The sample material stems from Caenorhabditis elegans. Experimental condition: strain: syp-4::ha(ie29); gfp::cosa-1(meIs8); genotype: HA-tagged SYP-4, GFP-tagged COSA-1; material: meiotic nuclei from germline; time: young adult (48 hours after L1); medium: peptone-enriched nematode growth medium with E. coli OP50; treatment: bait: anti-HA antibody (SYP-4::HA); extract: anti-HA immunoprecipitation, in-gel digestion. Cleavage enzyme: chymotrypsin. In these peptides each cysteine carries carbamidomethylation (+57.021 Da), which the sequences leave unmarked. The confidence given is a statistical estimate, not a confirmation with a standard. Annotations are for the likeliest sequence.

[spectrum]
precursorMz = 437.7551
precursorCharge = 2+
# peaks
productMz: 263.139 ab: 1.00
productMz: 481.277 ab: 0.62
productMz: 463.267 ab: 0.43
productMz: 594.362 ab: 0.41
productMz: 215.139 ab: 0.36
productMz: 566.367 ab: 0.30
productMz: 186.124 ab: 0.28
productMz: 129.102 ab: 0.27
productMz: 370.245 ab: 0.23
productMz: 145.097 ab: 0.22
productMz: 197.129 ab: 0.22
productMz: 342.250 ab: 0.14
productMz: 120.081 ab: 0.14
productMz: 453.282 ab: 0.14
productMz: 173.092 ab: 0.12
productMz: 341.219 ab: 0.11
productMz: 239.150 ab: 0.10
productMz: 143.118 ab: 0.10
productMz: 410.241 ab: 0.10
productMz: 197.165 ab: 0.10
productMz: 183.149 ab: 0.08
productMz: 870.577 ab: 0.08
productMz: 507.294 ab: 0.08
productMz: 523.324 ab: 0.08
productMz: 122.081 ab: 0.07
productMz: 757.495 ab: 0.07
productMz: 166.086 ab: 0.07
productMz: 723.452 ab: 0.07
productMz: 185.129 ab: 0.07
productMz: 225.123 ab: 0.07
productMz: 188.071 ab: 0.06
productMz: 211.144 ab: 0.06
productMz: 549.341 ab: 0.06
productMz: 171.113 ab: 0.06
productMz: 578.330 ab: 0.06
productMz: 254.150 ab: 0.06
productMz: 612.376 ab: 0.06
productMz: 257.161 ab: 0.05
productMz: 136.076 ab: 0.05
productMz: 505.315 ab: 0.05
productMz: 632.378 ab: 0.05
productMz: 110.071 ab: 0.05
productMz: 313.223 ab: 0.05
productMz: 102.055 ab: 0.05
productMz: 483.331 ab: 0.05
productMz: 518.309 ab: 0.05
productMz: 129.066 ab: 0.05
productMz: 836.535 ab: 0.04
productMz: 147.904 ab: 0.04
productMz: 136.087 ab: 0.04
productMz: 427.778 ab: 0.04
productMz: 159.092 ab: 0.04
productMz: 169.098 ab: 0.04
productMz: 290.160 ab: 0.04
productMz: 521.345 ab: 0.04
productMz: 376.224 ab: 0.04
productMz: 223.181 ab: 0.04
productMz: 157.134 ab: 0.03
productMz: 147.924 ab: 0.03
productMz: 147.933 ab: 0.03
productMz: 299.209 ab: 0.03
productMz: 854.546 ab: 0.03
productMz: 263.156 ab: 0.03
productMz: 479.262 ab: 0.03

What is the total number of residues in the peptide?
It contains 9 residues.

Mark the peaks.
166.086 → y1
263.139 → y2
376.224 → y3
215.139 → b2
612.376 → b7
197.129 → b2-18
481.277 → b6-18
594.362 → b7-18
120.081 → F immonium

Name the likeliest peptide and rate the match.
TLAGGVLPF
Estimated probability: 85%
Other contenders: LGGLASIPF, 10%
More than one sequence is compatible with the scan.

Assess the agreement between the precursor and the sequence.
m/z (calc) = 437.7553; error = -0.4 ppm.

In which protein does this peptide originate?
Transmembrane 9 superfamily member (CELE_Y41D4A.4, U4PRX8), residues 441 to 449.

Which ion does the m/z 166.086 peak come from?
The peak at m/z 166.086 belongs to y1, i.e. the last residue (F), charge 1+.